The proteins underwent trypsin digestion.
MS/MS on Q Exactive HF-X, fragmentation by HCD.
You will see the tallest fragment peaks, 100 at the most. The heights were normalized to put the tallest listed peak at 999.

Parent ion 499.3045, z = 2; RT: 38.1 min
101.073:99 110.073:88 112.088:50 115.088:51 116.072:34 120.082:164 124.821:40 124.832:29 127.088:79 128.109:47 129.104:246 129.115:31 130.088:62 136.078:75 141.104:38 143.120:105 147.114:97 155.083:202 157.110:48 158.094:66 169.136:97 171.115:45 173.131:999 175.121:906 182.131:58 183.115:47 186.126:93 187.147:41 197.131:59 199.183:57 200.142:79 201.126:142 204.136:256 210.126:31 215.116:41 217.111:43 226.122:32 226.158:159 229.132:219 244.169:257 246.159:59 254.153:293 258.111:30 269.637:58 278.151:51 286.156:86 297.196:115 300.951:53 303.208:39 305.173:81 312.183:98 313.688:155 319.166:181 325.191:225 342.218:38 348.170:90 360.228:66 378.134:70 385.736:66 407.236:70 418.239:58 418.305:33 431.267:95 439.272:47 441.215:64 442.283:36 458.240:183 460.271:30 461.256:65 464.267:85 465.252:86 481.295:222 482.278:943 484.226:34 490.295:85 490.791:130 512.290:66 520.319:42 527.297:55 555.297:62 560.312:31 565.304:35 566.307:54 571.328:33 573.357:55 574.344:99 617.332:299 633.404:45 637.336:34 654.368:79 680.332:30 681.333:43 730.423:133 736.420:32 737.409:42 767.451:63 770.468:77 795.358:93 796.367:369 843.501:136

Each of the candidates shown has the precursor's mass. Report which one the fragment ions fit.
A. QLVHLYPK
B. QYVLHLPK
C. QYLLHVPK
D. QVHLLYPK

QVHLLYPK, candidate D.

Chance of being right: 90%
Interpreted peaks: 147.114 [y1], 244.169 [y2], 407.236 [y3], 520.319 [y4], 633.404 [y5], 770.468 [y6], 385.736 [y6++], 129.104 [y1-H2O], 130.088 [y1-NH3], 226.158 [y2-H2O], 210.126 [b2-H2O], 348.170 [b3-NH3], 460.271 [b4-H2O], 461.256 [b4-NH3], 573.357 [b5-H2O], 574.344 [b5-NH3], 736.420 [b6-H2O], 737.409 [b6-NH3], 101.073 [a1], 200.142 [a2], 490.295 [precursor-H2O++], 490.791 [precursor-NH3++], 110.073 [Imm-H], 136.078 [Imm-Y]